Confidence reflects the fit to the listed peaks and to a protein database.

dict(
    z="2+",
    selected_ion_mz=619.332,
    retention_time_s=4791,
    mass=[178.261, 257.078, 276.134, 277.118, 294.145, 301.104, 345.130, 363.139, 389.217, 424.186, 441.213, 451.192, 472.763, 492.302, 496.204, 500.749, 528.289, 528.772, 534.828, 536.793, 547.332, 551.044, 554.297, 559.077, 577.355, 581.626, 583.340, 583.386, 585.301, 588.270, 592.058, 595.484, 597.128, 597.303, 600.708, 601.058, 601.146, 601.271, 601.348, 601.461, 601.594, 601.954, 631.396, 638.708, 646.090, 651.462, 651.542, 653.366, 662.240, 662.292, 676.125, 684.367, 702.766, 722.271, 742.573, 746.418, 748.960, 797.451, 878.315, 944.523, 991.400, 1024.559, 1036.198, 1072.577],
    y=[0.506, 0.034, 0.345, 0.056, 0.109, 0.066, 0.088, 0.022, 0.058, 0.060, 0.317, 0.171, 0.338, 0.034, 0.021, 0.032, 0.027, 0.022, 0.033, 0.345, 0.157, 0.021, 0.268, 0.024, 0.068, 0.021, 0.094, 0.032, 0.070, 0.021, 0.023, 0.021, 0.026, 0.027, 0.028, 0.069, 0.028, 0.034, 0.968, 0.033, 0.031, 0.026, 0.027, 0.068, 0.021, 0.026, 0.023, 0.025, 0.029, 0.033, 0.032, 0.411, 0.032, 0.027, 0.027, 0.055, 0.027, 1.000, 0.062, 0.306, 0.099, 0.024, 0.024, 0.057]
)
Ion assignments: b7 (797.451) | b6 (684.367) | b9++ (536.793) | y2-H2O (276.134) | b8++ (472.763) | y3 (441.213) | b8 (944.523) | y4 (554.297) | y2 (294.145) | b5 (585.301) | y3-NH3 (424.186) | IFQ internal (389.217) | b9 (1072.577) | y2-NH3 (277.118) | y5 (653.366)
Leading candidate: READLVIFQF (almost certain)
PTMs: none | Formula: C58H88N14O16 | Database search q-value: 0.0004 | Organism: Homo sapiens | Precursor neutral mass: 1236.649 Da | Order not fixed by the main ion series: R1-L5

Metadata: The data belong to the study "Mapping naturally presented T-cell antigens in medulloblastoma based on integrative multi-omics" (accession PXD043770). The sample was obtained from Homo sapiens. Sample conditions: material: brain tumor tissue; clinical group: medulloblastoma; extract: HLA class I immunoprecipitation (W6/32). Undigested sample; no protease applied. Instrument = Orbitrap Fusion Lumos; fragmentation = CID.